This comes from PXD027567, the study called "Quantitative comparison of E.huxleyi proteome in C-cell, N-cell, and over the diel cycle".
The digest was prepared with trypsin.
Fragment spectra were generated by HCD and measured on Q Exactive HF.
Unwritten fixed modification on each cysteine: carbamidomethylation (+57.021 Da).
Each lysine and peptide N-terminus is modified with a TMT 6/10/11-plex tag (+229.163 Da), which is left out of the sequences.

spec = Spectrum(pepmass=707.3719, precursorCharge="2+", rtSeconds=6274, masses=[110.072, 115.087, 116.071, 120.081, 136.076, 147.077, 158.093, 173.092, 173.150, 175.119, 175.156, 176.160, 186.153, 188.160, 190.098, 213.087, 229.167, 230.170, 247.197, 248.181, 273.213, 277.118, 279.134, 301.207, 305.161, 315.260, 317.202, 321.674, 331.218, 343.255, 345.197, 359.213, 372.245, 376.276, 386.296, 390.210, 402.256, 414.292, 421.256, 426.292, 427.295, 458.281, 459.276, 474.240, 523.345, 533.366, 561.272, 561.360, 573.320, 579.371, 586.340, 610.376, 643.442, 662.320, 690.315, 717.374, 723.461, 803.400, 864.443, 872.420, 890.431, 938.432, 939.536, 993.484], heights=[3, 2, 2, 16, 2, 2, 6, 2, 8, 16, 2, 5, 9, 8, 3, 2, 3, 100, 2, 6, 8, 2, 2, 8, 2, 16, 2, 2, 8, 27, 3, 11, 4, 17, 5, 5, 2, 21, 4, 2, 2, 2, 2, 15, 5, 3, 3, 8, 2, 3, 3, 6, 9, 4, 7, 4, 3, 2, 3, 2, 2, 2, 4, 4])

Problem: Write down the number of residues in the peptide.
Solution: Its length is 11 residues.

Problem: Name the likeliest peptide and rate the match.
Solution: AASNSGFEVFR
How sure: 0.99

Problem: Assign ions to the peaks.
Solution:
- immonium F, 120.08
- y1-NH3, 158.09
- y1, 175.12
- intact tag, 230.17
- a1, 273.21
- b1, 301.21
- y2-NH3, 305.16
- b2, 372.25
- y3, 421.26
- b3, 459.28
- b4, 573.32
- b6, 717.37
- b7, 864.44
- y8-NH3, 938.43
- b8, 993.48

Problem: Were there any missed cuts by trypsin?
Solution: Missed cleavages: none.

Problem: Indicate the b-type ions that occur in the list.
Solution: b1, b2, b3, b4, b6, b7 and b8.